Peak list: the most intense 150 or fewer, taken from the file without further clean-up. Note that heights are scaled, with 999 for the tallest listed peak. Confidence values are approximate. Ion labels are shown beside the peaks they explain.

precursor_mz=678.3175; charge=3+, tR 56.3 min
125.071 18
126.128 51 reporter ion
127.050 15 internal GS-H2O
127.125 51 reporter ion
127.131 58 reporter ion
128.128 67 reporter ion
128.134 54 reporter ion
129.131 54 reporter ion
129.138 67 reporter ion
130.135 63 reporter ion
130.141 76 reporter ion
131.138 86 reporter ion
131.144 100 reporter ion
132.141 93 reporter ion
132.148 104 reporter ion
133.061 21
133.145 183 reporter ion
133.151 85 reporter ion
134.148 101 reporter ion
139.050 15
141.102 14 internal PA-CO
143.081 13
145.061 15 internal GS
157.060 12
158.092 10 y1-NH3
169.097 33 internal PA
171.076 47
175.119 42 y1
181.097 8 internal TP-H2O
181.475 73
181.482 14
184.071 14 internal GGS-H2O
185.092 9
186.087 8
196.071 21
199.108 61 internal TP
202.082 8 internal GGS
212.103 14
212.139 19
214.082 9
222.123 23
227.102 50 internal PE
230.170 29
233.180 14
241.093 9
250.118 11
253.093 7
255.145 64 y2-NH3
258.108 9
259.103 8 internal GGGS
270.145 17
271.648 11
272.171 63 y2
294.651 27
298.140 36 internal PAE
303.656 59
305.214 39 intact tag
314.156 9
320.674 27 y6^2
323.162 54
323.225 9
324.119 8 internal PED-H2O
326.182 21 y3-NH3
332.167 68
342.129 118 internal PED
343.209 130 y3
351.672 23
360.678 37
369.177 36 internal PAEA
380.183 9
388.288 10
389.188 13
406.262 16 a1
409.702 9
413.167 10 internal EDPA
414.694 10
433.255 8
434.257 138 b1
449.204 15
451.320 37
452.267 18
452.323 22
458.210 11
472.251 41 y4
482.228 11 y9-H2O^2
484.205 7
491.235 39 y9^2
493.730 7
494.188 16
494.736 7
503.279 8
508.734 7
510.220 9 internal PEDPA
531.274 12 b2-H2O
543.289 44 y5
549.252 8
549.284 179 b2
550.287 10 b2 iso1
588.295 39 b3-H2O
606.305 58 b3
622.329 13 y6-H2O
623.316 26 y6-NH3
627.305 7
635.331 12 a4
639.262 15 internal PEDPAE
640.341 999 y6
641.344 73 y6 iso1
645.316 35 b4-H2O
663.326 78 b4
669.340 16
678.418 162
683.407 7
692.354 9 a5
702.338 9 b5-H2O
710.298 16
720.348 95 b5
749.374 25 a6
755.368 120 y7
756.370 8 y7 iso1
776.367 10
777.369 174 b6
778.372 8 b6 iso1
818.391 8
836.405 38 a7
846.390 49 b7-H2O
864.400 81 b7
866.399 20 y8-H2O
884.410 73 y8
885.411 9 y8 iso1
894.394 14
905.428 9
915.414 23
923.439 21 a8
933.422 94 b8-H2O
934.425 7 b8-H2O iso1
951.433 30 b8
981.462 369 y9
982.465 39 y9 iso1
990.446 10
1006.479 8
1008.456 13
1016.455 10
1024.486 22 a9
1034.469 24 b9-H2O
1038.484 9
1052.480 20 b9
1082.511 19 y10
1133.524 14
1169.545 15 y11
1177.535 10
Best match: (tmtpro)-EDGGGGSSTPEDPAEAPR
Conf.: 0.99
Elemental formula: C76[13C]7H130N22[15N]2O35
Intensity explained: 81%
Backbone bonds with an ion: 17 of 17
Observed mass: 2031.931 Da
Termini: one end was not made by the enzyme

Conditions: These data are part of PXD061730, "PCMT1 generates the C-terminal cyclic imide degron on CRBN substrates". Species in the dataset: Homo sapiens and Mus musculus. Sample conditions: run type: fraction series; material: hippocampus; tmt channels: wild type and Crbn knockout mice (4 each); fraction: 7. The peptides result from digestion with trypsin. Measured on Orbitrap Eclipse (HCD).